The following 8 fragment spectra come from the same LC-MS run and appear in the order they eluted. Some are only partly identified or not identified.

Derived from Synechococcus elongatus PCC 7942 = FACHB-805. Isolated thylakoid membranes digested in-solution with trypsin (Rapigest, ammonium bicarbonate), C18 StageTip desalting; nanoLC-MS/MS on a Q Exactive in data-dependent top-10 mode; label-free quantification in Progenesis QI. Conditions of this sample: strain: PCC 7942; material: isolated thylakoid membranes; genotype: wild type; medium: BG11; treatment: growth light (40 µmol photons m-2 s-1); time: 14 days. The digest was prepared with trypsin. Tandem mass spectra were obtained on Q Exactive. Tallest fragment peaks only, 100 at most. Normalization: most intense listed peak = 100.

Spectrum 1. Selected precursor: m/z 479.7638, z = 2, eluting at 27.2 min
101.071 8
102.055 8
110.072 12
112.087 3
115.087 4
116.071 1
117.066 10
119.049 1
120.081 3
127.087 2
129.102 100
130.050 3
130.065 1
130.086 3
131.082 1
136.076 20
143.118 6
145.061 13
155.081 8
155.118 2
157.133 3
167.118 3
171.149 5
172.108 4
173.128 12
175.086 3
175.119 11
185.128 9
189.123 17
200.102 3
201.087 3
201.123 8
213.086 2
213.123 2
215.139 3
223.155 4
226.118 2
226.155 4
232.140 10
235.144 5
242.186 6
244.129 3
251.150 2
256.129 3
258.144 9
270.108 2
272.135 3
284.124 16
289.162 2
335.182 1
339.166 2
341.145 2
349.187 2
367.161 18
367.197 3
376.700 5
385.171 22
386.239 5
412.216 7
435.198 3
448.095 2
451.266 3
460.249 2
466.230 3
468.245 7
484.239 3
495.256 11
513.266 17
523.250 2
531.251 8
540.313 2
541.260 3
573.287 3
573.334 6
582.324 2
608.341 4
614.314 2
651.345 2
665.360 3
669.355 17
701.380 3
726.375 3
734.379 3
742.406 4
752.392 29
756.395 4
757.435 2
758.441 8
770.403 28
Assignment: SGLKPGETVA
Confidence in the match: 0.99
Other contenders: none close
Calculated mass: 957.5131 Da | Explained intensity: 33% | Source protein: Secretion protein HlyD (Synpcc7942_2368, Q31KM1) | Observed mass: 957.513 Da
Peak assignments: imm(E) (102.055), a2 (117.066), b2 (145.061), y2 (189.123), b3 (258.144), PGE internal (284.124), b7^2 (335.182), b8-18^2 (376.700), PGET internal (385.171), b4 (386.239), KPGE internal (412.216), PGETV internal (484.239), b6 (540.313), y6 (573.287), b7-18 (651.345), b7 (669.355), y7 (701.380), a8 (742.406), b8-18 (752.392), b8 (770.403)

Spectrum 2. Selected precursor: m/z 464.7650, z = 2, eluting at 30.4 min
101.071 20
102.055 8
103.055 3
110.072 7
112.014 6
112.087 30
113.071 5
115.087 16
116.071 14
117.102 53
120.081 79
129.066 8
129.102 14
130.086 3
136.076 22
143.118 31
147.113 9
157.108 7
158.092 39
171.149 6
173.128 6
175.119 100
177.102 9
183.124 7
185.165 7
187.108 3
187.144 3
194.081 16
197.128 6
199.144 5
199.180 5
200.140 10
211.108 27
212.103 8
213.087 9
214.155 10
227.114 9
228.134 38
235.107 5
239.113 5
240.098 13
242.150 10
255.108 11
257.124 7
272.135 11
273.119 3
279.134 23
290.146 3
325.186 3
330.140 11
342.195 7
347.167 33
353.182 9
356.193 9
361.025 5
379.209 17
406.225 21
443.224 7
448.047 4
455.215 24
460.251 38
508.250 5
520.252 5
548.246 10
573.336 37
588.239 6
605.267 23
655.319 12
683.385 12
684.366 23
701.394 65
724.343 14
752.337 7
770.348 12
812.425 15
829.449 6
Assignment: VQQLLGDR
Confidence in the match: 0.99
Other contenders: none close
Calculated mass: 927.5138 Da | Explained intensity: 50% | Source protein: ATP synthase subunit beta (atpD, Q31KS4) | Observed mass: 927.515 Da
Peak assignments: imm(Q) (101.071), imm(R-17) (112.087), y1-18 (157.108), y1-17 (158.092), y1 (175.119), a2 (200.140), b2-17 (211.108), QL-28 internal (214.155), b2 (228.134), QL internal (242.150), QQ internal (257.124), y2-18 (272.135), y2-17 (273.119), y2 (290.146), y3-17 (330.140), y6-18^2 (342.195), y3 (347.167), b3 (356.193), y7-18^2 (406.225), y4-17 (443.224), y4 (460.251), y5 (573.336), y6-18 (683.385), y6-17 (684.366), y6 (701.394), y7-17 (812.425), y7 (829.449)

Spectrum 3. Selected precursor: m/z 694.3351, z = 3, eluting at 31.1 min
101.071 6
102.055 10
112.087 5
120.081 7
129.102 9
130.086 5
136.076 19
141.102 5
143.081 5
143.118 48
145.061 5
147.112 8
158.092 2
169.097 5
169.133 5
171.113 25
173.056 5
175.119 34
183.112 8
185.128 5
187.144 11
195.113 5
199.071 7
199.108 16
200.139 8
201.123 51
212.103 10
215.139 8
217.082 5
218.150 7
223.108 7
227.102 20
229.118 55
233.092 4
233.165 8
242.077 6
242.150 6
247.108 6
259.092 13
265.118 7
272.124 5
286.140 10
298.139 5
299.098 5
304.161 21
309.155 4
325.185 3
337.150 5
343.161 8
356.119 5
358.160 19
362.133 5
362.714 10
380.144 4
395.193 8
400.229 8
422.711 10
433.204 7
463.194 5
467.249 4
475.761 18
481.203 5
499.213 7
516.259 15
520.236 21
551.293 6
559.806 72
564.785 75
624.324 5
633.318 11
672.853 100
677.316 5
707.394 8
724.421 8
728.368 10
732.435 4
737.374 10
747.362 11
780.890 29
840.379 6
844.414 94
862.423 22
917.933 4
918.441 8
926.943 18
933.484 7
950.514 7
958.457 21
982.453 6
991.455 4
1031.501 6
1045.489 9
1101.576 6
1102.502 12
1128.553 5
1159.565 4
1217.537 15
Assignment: VEEYSEPEPAPEPARPQR
Confidence in the match: 0.99
Other contenders: none close
Calculated mass: 2079.9861 Da | Explained intensity: 51% | Observed mass: 2079.983 Da
Peak assignments: imm(Q) (101.071), imm(E) (102.055), imm(R-17) (112.087), imm(Y) (136.076), PA-28 internal (141.102), y1-17 (158.092), PA internal (169.097), y1 (175.119), SE-18 internal (199.071), EP-28 internal (199.108), a2 (201.123), SE internal (217.082), EP internal (227.102), b2 (229.118), EE internal (259.092), EPA internal (298.139), b3 (358.160), EYS-18 internal (362.133), y6^2 (362.714), EYS internal (380.144), PEPA internal (395.193), y3 (400.229), y8-17^2 (467.249), y8^2 (475.761), y10-17^2 (551.293), y10^2 (559.806), y11^2 (624.324), y12^2 (672.853), y6-17 (707.394), y6 (724.421), y13-18^2 (728.368), y13^2 (737.374), y14^2 (780.890), y15^2 (862.423), y16-18^2 (917.933), y16-18^2 13C (918.441), y16^2 (926.943), y8-17 (933.484), y8 (950.514), y17-18^2 (982.453), y17^2 (991.455), y10-17 (1101.576)

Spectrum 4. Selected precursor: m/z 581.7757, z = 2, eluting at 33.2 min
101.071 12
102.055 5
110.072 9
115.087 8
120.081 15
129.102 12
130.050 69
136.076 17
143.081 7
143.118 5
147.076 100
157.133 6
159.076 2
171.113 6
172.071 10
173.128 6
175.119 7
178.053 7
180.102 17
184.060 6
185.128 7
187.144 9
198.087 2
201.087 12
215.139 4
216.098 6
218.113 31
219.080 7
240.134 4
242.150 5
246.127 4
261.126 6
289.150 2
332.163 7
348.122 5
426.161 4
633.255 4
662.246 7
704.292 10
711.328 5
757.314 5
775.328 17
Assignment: IM(ox)AEGDAAVAAQ
Confidence in the match: 0.99
Other contenders: none close
Calculated mass: 1161.5336 Da | Explained intensity: 67% | Observed mass: 1161.537 Da
Peak assignments: imm(Q) (101.071), imm(E) (102.055), AA-28 internal (115.087), y1-17 (130.050), AA internal (143.081), AV-28 internal (143.118), y1 (147.076), AV internal (171.113), y2-17 (201.087), y2 (218.113), M(ox)A internal (219.080), AAV internal (242.150), b2 (261.126), y3 (289.150), b3 (332.163), M(ox)AE internal (348.122), b6 (633.255), b7 (704.292), b8-64 (711.328), b8-18 (757.314), b8 (775.328)

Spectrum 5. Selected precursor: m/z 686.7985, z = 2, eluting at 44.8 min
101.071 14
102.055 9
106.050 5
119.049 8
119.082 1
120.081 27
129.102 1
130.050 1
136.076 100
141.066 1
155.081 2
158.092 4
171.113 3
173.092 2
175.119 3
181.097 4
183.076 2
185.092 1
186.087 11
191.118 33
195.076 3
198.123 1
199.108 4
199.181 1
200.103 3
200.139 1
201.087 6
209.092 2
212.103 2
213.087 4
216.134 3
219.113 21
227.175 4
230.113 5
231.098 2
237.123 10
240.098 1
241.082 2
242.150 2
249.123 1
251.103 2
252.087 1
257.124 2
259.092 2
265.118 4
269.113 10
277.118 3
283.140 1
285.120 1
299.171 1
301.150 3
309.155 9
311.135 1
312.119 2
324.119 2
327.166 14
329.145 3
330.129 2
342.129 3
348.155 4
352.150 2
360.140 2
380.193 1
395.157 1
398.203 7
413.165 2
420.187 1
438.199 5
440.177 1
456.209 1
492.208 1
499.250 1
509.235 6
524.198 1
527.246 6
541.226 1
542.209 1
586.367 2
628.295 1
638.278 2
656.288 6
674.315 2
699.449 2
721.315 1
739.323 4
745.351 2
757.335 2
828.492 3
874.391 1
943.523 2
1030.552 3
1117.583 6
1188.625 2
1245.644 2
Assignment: AFEPTQAEETYS
Confidence in the match: 0.80
Other contenders: none close
Observed mass: 1371.582 Da
Peak assignments: imm(Q) (101.071), imm(E) (102.055), y1 (106.050), imm(F) (120.081), imm(Y) (136.076), PT-28 internal (171.113), AE-28 internal (173.092), PT-18 internal (181.097), AE-18 internal (183.076), a2 (191.118), PT internal (199.108), QA internal (200.103), AE internal (201.087), TQ-18 internal (212.103), ET-18 internal (213.087), b2 (219.113), TQ internal (230.113), ET internal (231.098), TY-28 internal (237.123), EE-18 internal (241.082), FE-28 internal (249.123), y2-18 (251.103), EE internal (259.092), TY internal (265.118), y2 (269.113), FE internal (277.118), TQA-18 internal (283.140), TQA internal (301.150), PTQ-18 internal (309.155), QAE-18 internal (311.135), AEE-18 internal (312.119), PTQ internal (327.166), QAE internal (329.145), AEE internal (330.129), EET-18 internal (342.129), b3 (348.155), y3-18 (352.150), EET internal (360.140), PTQA internal (398.203), EPTQ internal (456.209), PTQAE internal (527.246), PTQAEE internal (656.288), b6 (674.315), b7 (745.351), b8 (874.391)

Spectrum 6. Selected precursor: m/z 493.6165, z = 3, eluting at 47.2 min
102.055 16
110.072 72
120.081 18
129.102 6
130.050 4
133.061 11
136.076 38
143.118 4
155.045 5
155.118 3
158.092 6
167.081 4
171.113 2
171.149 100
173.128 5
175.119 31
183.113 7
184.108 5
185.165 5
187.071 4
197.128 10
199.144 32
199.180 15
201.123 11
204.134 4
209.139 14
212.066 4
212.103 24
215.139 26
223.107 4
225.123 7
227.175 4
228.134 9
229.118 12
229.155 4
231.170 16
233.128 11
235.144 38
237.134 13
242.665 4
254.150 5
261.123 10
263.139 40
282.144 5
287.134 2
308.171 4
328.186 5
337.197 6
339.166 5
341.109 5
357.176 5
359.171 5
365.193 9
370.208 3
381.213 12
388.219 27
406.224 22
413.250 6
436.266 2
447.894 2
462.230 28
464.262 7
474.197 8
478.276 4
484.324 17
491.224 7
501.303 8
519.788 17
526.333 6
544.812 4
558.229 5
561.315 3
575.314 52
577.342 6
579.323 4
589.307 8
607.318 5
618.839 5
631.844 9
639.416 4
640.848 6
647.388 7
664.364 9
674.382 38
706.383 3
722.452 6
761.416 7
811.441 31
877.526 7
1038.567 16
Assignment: VVELGGLHVIGTER
Confidence in the match: 0.99
Other contenders: none close
Calculated mass: 1477.8253 Da | Explained intensity: 51% | Source protein: Protein translocase subunit SecA (secA, Q55357) | Observed mass: 1477.828 Da
Peak assignments: imm(E) (102.055), imm(H) (110.072), LG-28 internal (143.118), y1-17 (158.092), LG internal (171.113), a2 (171.149), y1 (175.119), b2 (199.144), VE-28 internal (201.123), HV-28 internal (209.139), y4-17^2 (223.107), LGG internal (228.134), VE internal (229.118), HV internal (237.134), y2-17 (287.134), GLH internal (308.171), b3 (328.186), ELGG internal (357.176), GGLH internal (365.193), y7^2 (406.224), y4 (462.230), y10^2 (519.788), y5 (575.314), y12-18^2 (631.844), y12^2 (640.848), y6 (674.382), y7 (811.441), y10 (1038.567)

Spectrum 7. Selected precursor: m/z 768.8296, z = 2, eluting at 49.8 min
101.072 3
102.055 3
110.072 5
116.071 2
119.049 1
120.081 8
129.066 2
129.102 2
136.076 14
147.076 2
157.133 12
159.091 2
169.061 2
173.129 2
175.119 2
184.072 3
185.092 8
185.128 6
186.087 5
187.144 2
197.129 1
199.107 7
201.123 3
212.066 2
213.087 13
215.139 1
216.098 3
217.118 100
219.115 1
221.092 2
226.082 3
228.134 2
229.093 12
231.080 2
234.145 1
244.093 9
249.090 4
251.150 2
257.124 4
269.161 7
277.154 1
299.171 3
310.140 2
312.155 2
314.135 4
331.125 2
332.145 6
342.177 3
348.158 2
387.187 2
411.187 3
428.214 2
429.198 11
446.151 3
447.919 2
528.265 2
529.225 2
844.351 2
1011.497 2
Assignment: AINESDMTM(ox)VPDPT
Confidence in the match: 0.90
Other contenders: AINESDM(ox)TMVPDPT, 0.05
Calculated mass: 1535.6484 Da | Explained intensity: 68% | Observed mass: 1535.645 Da
Peak assignments for the leading candidate: y1-18 (102.055), a2 (157.133), PD-28 internal (185.092), b2 (185.128), VP internal (197.129), y2-18 (199.107), PD internal (213.087), NE-28 internal (216.098), y2 (217.118), NE-18 internal (226.082), IN internal (228.134), TM(ox)-18 internal (231.080), NE internal (244.093), TM(ox) internal (249.090), b3 (299.171), PDP internal (310.140), VPD internal (312.155), y3-18 (314.135), NES internal (331.125), y3 (332.145), TM(ox)V internal (348.158), b4-17 (411.187), b4 (428.214), y4 (429.198), NESD internal (446.151), y5 (528.265), b8-18 (844.351)

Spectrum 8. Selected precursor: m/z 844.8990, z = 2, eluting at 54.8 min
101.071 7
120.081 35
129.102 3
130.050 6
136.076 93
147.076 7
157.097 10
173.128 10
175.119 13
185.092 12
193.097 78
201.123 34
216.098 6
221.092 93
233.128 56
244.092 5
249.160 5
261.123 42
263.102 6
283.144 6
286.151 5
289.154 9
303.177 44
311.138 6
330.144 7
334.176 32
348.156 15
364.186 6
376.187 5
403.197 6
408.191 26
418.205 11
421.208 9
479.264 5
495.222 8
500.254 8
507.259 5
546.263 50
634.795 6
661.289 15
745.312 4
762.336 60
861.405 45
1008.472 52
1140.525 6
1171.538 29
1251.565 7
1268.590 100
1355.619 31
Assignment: GYLSPYFVTDQDRQ
Confidence in the match: 0.99
Other contenders: none close
Calculated mass: 1687.7842 Da | Explained intensity: 95% | Source protein: Chaperonin GroEL 2 (groEL2, Q5N3T6) | Observed mass: 1687.783 Da
Peak assignments: imm(Q) (101.071), imm(F) (120.081), y1-17 (130.050), imm(Y) (136.076), y1 (147.076), SP-28 internal (157.097), LS-28 internal (173.128), SP internal (185.092), a2 (193.097), LS internal (201.123), DQ-28 internal (216.098), b2 (221.092), PY-28 internal (233.128), DQ internal (244.092), PY internal (261.123), YF-28 internal (283.144), y2-17 (286.151), y2 (303.177), YF internal (311.138), SPY-18 internal (330.144), b3 (334.176), SPY internal (348.156), YLS internal (364.186), b4-18 (403.197), PYF internal (408.191), y3 (418.205), b4 (421.208), SPYF internal (495.222), b5-18 (500.254), PYFV internal (507.259), y4 (546.263), y10^2 (634.795), y5 (661.289), y6-17 (745.312), y6 (762.336), y7 (861.405), y8 (1008.472), y9 (1171.538), y10-17 (1251.565), y10 (1268.590), y11 (1355.619)